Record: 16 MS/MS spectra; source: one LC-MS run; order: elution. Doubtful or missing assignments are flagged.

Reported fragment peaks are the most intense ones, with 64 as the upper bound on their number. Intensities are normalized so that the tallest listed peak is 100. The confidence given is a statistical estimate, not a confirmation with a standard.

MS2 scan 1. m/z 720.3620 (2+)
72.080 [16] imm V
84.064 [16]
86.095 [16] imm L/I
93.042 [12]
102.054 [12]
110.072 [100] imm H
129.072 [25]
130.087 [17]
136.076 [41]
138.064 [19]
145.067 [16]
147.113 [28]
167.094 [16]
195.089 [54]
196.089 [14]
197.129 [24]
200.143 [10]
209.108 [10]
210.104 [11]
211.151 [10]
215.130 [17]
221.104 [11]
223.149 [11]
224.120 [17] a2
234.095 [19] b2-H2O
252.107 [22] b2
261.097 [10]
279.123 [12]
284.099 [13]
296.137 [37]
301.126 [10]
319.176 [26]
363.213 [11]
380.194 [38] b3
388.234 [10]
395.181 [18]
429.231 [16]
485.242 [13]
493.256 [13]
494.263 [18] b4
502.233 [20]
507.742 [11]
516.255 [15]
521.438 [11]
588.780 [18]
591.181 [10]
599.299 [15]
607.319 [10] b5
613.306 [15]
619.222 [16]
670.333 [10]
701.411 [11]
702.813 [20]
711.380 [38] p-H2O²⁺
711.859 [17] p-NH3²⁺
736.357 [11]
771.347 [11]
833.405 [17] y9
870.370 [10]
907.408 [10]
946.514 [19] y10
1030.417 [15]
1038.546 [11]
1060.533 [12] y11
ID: HNKNLAQTTVDAGA
How sure: weak
Next best: -

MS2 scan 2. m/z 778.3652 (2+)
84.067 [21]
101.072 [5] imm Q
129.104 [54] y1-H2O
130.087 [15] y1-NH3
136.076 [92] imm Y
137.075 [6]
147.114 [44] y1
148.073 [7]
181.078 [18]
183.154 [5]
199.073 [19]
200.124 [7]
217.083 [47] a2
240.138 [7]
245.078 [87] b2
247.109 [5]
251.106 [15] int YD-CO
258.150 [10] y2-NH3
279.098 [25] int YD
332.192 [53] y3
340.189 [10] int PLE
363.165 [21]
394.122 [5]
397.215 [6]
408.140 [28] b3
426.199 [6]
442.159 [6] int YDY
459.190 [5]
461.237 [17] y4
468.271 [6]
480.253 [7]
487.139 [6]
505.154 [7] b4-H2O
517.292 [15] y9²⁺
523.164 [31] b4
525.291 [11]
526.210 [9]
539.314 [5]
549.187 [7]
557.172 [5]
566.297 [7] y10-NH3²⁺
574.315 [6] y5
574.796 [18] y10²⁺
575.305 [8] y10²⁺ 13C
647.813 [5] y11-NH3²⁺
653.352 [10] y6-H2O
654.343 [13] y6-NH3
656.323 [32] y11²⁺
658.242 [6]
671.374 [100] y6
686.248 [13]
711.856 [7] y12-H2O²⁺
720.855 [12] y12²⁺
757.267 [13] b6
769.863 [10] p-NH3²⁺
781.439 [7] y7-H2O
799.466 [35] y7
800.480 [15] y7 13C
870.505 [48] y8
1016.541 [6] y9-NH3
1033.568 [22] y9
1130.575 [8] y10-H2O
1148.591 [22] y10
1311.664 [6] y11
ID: DEYDYAKPLEGQK
How sure: very strong
Next best: -
Molecular formula: C69H102N16O25
Explained intensity: 82%
Bonds covered: 11 of 12
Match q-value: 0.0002
Taxon: Apis mellifera
Specificity: one end was not made by the enzyme

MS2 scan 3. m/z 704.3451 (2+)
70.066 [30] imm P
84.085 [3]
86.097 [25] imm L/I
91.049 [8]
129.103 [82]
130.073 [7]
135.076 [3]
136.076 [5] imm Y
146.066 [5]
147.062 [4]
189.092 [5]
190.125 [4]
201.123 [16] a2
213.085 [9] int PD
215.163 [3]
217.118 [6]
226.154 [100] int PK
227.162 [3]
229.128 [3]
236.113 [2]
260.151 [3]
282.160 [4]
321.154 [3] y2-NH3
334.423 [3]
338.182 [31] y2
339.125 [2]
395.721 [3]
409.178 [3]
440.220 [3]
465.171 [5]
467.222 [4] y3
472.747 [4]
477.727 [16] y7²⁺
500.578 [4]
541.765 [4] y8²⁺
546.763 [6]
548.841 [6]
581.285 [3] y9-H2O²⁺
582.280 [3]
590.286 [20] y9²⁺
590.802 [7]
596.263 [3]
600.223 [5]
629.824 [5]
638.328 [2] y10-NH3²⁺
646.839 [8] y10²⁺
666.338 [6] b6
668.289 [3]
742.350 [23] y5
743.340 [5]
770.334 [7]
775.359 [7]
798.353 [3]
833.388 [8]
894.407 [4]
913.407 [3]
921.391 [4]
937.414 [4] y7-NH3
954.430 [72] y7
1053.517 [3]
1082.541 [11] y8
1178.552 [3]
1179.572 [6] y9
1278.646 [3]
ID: DLPKPDFQEYR
How sure: very strong
Next best: -
Molecular formula: C64H94N16O20
Explained intensity: 61%
Bonds covered: 7 of 10
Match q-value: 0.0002
Taxon: Apis mellifera
Specificity: one end was not made by the enzyme

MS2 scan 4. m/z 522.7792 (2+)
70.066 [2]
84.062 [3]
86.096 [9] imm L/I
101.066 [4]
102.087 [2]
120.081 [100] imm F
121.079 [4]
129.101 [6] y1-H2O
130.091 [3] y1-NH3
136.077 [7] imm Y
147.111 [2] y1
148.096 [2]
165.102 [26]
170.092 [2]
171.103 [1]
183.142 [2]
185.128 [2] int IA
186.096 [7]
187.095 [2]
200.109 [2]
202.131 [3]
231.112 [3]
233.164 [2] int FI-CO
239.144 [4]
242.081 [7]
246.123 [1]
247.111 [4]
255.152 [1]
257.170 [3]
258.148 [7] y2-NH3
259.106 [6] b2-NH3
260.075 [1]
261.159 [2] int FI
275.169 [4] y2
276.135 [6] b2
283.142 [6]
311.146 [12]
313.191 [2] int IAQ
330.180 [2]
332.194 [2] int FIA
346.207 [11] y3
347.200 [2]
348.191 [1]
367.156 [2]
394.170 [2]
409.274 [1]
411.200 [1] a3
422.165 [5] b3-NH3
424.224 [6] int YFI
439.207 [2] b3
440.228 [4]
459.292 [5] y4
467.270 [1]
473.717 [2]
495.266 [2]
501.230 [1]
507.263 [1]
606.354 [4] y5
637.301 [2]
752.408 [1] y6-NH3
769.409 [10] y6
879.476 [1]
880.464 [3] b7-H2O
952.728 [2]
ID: FQYFIAQK
How sure: very strong
Next best: -
Molecular formula: C52H73N11O12
Explained intensity: 62%
Bonds covered: 6 of 7
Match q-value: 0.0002
Taxon: Apis mellifera

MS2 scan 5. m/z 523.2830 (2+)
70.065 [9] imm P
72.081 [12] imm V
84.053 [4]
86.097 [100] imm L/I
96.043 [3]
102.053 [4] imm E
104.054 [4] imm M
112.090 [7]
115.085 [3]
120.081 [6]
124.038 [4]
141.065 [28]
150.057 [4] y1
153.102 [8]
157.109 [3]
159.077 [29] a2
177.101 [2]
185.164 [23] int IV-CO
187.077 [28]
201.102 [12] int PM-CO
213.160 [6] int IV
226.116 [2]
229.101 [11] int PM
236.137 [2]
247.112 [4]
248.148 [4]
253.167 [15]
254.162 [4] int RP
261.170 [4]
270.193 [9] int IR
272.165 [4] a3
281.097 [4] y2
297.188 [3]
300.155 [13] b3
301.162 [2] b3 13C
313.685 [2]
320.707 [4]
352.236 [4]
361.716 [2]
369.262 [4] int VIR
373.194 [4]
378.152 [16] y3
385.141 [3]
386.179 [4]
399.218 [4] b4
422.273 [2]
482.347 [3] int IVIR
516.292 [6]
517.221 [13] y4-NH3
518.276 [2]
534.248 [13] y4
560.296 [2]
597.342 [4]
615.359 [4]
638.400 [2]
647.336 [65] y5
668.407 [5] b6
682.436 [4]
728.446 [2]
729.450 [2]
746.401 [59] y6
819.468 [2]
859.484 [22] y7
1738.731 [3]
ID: GEIVIRPMM
How sure: very strong
Next best: -
Molecular formula: C45H80N12O12S2
Explained intensity: 71%
Bonds covered: 7 of 8
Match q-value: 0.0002
Taxon: Apis mellifera
Specificity: one end was not made by the enzyme

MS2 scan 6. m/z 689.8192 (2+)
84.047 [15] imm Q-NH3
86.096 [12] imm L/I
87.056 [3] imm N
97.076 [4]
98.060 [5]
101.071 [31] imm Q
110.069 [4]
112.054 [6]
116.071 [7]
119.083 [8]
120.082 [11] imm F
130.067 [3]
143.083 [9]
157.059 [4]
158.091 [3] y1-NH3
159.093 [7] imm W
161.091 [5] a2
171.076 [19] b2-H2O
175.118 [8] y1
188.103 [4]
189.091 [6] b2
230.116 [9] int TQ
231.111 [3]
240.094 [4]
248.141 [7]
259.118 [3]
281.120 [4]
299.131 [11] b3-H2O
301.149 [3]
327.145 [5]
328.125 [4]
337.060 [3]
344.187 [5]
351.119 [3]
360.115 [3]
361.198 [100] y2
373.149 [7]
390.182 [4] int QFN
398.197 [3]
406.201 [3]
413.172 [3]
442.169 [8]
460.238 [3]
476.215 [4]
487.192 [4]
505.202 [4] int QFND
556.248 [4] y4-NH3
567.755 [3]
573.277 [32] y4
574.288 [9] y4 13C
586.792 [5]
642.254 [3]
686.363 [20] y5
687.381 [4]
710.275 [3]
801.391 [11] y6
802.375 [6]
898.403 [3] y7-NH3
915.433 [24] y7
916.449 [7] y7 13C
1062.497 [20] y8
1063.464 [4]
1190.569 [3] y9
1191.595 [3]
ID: STQFNDLPDWR
How sure: very strong
Next best: -
Molecular formula: C61H87N17O20
Explained intensity: 70%
Bonds covered: 8 of 10
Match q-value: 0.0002
Specificity: one end was not made by the enzyme

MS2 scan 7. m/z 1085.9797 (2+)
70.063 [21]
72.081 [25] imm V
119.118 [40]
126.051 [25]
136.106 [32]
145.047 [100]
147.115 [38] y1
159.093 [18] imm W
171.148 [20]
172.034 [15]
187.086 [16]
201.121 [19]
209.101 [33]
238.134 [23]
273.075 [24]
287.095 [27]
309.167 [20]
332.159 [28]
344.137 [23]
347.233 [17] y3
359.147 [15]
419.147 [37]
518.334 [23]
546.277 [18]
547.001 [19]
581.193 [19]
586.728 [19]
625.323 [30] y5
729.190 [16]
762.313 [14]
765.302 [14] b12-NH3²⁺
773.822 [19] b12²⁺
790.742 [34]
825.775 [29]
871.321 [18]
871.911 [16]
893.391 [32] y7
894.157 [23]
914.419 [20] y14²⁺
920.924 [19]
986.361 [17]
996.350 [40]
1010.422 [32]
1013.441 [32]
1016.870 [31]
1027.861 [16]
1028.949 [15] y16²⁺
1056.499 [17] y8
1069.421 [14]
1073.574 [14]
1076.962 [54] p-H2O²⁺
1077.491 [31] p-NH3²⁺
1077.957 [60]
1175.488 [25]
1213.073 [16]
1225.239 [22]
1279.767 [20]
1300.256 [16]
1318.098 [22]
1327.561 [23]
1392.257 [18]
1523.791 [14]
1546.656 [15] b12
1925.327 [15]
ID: NNDKDDNWLYHMYDTVK
How sure: moderate
Next best: -

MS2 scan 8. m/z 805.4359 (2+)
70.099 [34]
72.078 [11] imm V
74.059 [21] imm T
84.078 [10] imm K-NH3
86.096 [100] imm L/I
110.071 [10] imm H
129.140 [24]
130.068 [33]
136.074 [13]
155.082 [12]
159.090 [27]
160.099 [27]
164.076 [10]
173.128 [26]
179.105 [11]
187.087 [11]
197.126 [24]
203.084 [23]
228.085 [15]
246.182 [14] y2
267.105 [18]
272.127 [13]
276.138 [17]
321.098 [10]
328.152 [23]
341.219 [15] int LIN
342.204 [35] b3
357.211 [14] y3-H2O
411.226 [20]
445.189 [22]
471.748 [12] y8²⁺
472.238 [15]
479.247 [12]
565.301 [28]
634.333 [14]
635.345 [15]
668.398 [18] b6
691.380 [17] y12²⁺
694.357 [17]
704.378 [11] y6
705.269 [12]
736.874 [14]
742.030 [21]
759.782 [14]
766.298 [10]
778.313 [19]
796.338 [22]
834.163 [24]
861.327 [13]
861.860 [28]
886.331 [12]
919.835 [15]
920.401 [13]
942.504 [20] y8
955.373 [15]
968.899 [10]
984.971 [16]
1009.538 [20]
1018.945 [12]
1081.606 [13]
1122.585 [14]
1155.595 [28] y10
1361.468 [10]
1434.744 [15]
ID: LDLINVTHSLEEVK
How sure: moderate
Next best: -

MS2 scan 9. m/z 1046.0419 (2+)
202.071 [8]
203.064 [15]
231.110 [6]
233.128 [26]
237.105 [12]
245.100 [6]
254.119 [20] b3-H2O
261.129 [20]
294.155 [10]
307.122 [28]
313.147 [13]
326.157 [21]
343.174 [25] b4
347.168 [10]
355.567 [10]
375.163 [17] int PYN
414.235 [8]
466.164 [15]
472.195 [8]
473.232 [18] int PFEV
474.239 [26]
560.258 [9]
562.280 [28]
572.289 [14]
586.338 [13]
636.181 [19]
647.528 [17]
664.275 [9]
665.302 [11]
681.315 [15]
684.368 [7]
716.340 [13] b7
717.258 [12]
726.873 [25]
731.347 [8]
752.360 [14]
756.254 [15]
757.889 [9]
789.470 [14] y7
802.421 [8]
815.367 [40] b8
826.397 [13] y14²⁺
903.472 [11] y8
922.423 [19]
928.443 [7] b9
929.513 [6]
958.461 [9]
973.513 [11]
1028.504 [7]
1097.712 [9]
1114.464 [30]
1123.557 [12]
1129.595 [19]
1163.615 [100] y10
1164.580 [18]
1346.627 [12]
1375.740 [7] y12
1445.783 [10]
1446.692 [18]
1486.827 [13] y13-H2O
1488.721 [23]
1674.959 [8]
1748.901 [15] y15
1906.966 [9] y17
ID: SPSAPFEVIPYNNLSSLQK
How sure: moderate
Next best: -

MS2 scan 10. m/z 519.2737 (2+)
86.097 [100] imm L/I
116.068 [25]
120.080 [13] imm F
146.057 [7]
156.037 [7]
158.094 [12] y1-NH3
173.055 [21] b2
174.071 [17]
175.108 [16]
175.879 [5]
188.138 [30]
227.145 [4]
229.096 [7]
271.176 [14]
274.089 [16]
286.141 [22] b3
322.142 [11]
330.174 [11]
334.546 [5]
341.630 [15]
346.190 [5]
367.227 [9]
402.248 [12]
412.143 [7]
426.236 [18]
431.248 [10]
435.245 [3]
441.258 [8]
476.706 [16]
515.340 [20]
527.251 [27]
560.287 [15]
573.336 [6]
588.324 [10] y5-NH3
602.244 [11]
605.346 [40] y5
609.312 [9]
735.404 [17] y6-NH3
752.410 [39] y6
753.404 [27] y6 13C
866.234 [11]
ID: DGLFSVLMR
How sure: moderate
Next best: -

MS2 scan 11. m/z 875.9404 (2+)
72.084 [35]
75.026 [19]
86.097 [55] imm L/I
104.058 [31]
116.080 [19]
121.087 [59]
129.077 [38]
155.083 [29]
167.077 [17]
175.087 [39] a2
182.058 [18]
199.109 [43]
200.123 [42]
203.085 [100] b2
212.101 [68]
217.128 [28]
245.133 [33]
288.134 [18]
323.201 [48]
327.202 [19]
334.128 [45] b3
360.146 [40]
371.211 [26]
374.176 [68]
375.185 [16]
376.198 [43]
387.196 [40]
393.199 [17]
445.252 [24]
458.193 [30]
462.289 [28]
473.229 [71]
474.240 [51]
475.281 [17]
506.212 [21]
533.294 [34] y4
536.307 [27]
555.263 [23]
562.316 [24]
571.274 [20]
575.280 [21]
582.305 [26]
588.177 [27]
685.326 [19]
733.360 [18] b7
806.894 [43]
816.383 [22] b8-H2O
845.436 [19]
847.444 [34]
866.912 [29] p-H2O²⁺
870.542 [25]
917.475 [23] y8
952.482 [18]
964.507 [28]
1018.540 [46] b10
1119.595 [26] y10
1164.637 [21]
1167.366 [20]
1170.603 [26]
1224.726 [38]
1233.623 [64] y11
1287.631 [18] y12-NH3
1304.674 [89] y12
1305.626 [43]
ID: MAMLANTTAIAEAWTR
How sure: strong
Next best: -
Molecular formula: C75H123N21O23S2
Explained intensity: 28%
Bonds covered: 9 of 15
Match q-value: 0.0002
Taxon: Apis mellifera
Specificity: one end was not made by the enzyme

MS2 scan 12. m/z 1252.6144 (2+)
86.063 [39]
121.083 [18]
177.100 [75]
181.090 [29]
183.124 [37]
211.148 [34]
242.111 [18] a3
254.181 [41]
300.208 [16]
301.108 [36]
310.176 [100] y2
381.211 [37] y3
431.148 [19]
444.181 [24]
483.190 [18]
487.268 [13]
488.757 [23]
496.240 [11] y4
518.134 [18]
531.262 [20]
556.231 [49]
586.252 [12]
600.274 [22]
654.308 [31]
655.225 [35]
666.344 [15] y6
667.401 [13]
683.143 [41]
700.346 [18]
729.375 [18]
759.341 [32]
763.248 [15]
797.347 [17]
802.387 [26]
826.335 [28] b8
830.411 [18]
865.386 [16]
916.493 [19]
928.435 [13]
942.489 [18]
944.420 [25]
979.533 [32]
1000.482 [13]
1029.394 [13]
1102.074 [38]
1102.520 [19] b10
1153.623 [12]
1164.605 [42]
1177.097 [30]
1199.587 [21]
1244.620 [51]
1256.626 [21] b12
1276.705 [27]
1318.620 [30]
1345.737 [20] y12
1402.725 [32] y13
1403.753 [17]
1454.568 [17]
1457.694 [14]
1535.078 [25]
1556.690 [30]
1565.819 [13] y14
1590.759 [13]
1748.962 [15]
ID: GDPLDDNVLYGPLLNQNAVDAYK
How sure: strong
Next best: -
Molecular formula: C111H170N28O38
Explained intensity: 19%
Bonds covered: 9 of 22
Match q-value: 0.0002
Taxon: Apis mellifera
Specificity: one end was not made by the enzyme

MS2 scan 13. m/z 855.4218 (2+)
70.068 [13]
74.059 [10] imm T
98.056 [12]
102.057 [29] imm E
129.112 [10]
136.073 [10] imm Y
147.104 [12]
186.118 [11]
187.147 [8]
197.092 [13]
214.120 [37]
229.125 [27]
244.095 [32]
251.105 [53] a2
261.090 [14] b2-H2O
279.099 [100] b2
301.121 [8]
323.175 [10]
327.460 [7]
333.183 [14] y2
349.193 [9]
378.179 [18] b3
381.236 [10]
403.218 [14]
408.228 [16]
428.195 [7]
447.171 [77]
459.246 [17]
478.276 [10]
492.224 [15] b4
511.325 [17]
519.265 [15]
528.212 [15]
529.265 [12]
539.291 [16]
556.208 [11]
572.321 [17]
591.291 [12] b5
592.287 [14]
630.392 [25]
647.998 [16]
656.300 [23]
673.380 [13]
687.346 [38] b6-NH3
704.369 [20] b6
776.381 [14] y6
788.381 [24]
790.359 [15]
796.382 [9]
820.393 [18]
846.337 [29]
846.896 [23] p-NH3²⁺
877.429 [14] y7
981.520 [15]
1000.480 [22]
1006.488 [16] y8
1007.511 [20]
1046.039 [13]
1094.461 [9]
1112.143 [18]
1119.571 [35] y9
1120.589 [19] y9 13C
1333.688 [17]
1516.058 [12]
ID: DYVNVIETSLNEWK
How sure: very strong
Next best: -
Molecular formula: C77H116N18O26
Explained intensity: 37%
Bonds covered: 8 of 13
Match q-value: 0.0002
Taxon: Apis mellifera
Specificity: one end was not made by the enzyme

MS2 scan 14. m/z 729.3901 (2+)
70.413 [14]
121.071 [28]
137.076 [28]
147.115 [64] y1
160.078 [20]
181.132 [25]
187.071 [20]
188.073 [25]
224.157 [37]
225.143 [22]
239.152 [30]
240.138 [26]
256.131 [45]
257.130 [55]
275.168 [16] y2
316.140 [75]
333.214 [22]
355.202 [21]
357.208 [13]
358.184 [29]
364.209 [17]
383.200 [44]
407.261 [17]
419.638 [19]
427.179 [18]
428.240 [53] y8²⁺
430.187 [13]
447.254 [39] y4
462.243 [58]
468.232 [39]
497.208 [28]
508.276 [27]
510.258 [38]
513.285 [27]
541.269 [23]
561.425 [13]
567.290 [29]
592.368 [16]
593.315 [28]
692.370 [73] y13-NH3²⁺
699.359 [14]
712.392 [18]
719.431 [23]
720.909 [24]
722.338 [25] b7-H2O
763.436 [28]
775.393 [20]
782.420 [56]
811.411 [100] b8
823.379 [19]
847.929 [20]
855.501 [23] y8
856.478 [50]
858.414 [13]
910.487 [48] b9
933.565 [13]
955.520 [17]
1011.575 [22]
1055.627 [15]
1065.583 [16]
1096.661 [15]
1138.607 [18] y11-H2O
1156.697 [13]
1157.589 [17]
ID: GLMTTVHAVTATQK
How sure: moderate
Next best: -

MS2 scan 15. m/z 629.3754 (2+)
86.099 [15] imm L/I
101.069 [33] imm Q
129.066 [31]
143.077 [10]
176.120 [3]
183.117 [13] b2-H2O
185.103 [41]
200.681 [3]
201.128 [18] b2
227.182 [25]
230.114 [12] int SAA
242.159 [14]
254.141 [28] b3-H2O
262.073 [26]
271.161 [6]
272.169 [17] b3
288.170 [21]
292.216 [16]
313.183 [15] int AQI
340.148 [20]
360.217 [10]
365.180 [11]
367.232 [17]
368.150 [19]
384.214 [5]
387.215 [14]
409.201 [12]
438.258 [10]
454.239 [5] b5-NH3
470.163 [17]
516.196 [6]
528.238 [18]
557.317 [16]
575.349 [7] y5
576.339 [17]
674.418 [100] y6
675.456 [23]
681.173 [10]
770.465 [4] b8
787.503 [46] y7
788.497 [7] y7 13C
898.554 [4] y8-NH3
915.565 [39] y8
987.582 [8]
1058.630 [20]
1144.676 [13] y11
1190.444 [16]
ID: LSAAQIVSSILR
How sure: very strong
Next best: -
Molecular formula: C55H100N16O17
Explained intensity: 45%
Bonds covered: 8 of 11
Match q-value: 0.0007
Taxon: Apis mellifera
Specificity: one end was not made by the enzyme

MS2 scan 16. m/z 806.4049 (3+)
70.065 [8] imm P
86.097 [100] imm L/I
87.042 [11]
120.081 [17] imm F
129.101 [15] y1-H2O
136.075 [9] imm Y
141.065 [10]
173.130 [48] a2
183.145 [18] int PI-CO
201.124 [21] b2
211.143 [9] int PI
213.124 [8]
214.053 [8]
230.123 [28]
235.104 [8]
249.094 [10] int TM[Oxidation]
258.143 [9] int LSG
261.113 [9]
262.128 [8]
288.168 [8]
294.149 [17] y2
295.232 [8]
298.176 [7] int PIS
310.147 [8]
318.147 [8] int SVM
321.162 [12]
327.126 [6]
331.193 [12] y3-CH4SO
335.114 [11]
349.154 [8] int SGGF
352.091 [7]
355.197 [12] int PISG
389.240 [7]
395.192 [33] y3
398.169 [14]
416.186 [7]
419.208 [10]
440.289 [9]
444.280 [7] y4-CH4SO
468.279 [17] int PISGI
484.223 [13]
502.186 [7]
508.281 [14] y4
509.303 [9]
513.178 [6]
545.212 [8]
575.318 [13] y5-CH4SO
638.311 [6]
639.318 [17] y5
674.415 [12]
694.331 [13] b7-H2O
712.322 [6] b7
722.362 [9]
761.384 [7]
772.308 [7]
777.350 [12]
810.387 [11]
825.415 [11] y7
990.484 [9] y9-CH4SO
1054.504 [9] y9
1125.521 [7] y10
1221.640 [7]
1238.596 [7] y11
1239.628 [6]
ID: SLSGGFYPISGILANDSVMLTM[Oxidation]K
How sure: strong
Next best: -
Molecular formula: C107H173N25O34S2
Explained intensity: 61%
Bonds covered: 10 of 22
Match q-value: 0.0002
Taxon: Apis mellifera

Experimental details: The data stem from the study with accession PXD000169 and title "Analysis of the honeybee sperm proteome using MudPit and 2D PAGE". Source organism: Apis mellifera. Peptides were produced with trypsin as the protease.